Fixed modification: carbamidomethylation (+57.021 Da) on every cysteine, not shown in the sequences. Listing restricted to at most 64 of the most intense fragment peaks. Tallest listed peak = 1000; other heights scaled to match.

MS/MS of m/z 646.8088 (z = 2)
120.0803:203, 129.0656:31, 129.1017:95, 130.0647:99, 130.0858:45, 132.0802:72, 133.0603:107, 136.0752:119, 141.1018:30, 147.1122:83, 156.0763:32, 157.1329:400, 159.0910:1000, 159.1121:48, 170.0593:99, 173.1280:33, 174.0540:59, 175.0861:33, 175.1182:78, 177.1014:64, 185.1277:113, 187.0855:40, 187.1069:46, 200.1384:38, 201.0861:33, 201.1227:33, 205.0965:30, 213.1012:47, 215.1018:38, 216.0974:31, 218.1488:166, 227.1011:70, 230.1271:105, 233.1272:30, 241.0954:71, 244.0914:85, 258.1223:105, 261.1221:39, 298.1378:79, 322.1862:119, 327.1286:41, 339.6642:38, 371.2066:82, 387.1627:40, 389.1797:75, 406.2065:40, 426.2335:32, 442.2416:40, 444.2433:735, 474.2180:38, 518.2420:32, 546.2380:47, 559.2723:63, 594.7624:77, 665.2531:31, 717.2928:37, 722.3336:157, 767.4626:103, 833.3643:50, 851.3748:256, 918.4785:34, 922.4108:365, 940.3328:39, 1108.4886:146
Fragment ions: 129.1017 = y1-H2O, 130.0858 = y1-NH3, 136.0752 = Y immonium, 147.1122 = y1, 157.1329 = a2, 159.0910 = W immonium, 185.1277 = b2, 200.1384 = y2-H2O, 201.0861 = int(AE), 201.1227 = y2-NH3, 218.1488 = y2, 227.1011 = int(PE), 230.1271 = int(WA-CO), 258.1223 = int(WA), 298.1378 = int(PEA), 371.2066 = b3, 387.1627 = int(WAE), 426.2335 = y4-H2O, 442.2416 = b4, 444.2433 = y4, 546.2380 = y9-NH3++, 559.2723 = y5, 722.3336 = y6, 833.3643 = y7-H2O, 851.3748 = y7, 922.4108 = y8, 1108.4886 = y9
Interpretation: AIWAEYDPEAK, probability 99%
Formula: C60H85N13O19
Explained intensity: 68%
Bonds covered: 8 of 10
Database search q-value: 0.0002
Species: Mus musculus
Order not shown by the fragments: A1-I2, P8-E9

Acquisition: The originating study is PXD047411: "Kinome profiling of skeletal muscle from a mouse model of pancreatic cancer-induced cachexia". Sample from Mus musculus. The study examines how pancreatic cancer-induced cachexia changes the active kinome of skeletal muscle. Mice received orthotopic pancreatic cancer cells or a sham surgery. Quadriceps muscle was collected when tumour-bearing mice showed cachexia and was profiled by kinase inhibitor bead enrichment and LC-MS/MS. Experimental condition: strain: C57BL/6J; material: quadriceps muscle; extract: multiplexed kinase inhibitor bead enrichment. Digestion enzyme: trypsin. Instrument = Q Exactive HF; fragmentation = HCD.